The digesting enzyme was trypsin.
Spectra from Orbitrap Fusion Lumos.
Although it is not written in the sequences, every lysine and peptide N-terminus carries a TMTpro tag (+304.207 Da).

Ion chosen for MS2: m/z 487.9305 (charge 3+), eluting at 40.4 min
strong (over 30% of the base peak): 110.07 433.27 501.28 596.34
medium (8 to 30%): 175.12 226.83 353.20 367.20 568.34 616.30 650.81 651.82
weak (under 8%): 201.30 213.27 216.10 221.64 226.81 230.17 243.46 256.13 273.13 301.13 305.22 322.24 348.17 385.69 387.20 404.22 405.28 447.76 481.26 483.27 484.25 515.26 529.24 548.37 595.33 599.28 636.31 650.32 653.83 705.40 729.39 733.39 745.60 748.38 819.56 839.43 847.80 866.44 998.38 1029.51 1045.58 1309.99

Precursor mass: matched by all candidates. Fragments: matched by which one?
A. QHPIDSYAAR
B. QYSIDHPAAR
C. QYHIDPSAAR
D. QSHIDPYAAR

Answer: C, QYHIDPSAAR. How many b and y ions match? 4 for A, 6 for B, 13 for C and 4 for D.

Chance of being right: 99%
Matched peaks: imm H = 110.07, y1 = 175.12, int(PSA) = 256.13, int(YH-CO) = 273.13, int(YH) = 301.13, whole tag = 305.22, b3++ = 367.20, y4-NH3 = 387.20, y4 = 404.22, a1 = 405.28, b1 = 433.27, b5++ = 481.26, y5-H2O = 483.27, y5-NH3 = 484.25, y5 = 501.28, y9++ = 515.26, int(YHID) = 529.24, a2 = 568.34, b2 = 596.34, y6-NH3 = 599.28, y6 = 616.30, a3 = 705.40, y7 = 729.39, b3 = 733.39, y8 = 866.44, y9 = 1029.51